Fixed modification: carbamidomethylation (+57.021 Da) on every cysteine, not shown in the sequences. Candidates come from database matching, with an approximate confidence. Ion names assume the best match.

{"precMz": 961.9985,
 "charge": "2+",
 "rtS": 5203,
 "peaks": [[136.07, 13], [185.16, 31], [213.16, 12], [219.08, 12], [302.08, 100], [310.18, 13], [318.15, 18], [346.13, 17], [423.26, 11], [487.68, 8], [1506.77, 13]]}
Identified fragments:
310.18 y2
423.26 y3
1506.77 y14
219.08 b2
318.15 b3
136.07 Y immonium
Putative peptide: SMVVGAADVLKNDAELYK (0.90)
Share of listed intensity explained: 32%
Bond coverage: 5 of 17
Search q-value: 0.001
From protein: Multidrug MFS transporter (BSQ49_00355, A0A3S6QMG1)
Residues: 74-91
Taxon: Liquorilactobacillus hordei
Stretches of unproven order: S1-M2, G5-E15, Y17-K18

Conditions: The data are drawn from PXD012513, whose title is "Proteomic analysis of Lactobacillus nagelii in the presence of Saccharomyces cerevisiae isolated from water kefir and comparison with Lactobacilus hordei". The sample: organism: Liquorilactobacillus hordei; strain: TMW 1.1822; material: whole culture cells; treatment: none (single culture); time: 10 hour; medium: water kefir medium. Enzymatic digestion was performed using trypsin. Setup: Q Exactive HF, HCD.